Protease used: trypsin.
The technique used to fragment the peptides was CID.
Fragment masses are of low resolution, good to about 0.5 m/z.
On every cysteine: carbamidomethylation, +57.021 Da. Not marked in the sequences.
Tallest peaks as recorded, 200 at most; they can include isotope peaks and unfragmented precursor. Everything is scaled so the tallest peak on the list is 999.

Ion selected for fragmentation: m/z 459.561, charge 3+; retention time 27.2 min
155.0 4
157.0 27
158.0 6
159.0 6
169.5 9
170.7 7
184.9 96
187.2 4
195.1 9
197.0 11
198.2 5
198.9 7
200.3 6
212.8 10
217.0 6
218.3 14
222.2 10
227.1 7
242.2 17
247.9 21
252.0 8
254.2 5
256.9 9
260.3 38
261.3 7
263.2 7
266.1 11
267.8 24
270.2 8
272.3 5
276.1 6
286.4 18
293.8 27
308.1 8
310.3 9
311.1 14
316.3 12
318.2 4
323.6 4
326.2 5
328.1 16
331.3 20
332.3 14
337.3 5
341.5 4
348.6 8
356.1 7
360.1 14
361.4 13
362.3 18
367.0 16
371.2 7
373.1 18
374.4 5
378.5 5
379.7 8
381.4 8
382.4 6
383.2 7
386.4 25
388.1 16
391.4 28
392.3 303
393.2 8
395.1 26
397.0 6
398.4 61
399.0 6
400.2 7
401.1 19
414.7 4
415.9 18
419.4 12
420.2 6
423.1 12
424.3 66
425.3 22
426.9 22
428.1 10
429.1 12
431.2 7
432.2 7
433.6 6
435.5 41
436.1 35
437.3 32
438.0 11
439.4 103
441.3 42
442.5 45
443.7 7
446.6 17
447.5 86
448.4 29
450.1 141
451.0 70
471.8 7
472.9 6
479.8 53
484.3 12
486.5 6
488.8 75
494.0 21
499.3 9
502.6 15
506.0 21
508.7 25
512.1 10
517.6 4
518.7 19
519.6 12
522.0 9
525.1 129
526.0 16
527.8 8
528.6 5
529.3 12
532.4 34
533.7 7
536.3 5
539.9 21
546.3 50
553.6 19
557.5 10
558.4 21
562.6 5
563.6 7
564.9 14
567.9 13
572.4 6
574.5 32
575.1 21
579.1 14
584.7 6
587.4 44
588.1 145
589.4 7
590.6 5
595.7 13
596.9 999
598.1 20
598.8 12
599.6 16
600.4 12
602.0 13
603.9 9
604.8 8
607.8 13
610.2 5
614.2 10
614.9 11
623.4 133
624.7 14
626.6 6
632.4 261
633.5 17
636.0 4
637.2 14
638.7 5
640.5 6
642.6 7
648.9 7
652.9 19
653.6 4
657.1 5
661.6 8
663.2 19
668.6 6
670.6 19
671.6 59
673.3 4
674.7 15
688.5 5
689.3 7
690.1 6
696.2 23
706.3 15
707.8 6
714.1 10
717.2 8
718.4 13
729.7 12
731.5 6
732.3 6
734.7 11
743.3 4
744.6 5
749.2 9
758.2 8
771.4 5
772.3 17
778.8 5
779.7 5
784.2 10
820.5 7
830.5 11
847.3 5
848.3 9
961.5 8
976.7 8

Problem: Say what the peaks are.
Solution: 395.1 -> y3 +YGR, 532.4 -> y4 +H, 424.3 -> y7++ +LAM, 488.8 -> y8++ +E, 596.9 -> y10++ +SE, 632.4 -> y11++ +A, 184.9 -> b2 +LA, 588.1 -> y10-H2O++, 392.3 -> y10-H2O+++, 623.4 -> y11-H2O++

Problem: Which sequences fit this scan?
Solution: LASEELAMHYGR
Conf.: confident

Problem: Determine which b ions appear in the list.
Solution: b2.

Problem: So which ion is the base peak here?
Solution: At m/z 596.9: y10++, corresponding to the last 10 residues (SEELAMHYGR), charge 2+.